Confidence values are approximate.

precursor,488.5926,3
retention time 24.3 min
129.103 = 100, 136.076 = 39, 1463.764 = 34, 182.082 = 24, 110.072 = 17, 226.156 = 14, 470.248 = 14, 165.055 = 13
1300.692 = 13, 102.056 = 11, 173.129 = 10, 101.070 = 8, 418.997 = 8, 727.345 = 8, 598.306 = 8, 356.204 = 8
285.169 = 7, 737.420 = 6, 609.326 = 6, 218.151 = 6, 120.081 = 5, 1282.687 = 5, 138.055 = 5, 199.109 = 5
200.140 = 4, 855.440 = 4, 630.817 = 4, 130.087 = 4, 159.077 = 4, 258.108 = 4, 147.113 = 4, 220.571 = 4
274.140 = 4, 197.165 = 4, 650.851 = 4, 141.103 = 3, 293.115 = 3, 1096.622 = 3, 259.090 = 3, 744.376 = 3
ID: RQANQEKKLGEY (confident)
Mods: none; Molecular formula: C62H102N20O21; Theoretical neutral mass: 1462.7528 Da; Precursor error: +2.1 ppm; Explained intensity: 44%; Cleavages seen: 8 of 11; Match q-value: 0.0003; Source protein: Dual E2 ubiquitin-conjugating enzyme/E3 ubiquitin-protein ligase BIRC6 (BIRC6, Q9NR09); Position in protein: 4496-4507; Taxon: Homo sapiens; Precursor neutral mass: 1462.756 Da; Order taken from the database: R1-Q2, K8-L9, G10-E11
Fragment ions:
imm. Q	101.070
imm. E	102.056
imm. Y	136.076
y1	182.082
b2	285.169
y2-H2O	293.115
b3	356.204
b4	470.248
b5	598.306
y5	609.326
b6	727.345
y6	737.420
b7	855.440
b9	1096.622
b11	1282.687
precursor	1463.764

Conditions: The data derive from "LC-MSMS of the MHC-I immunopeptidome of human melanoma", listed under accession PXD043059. Source species: Homo sapiens. Recorded for this sample: extract: MHC class I immunoprecipitated peptides. Sample preparation did not include digestion with a protease. Instrument used: orbitrap.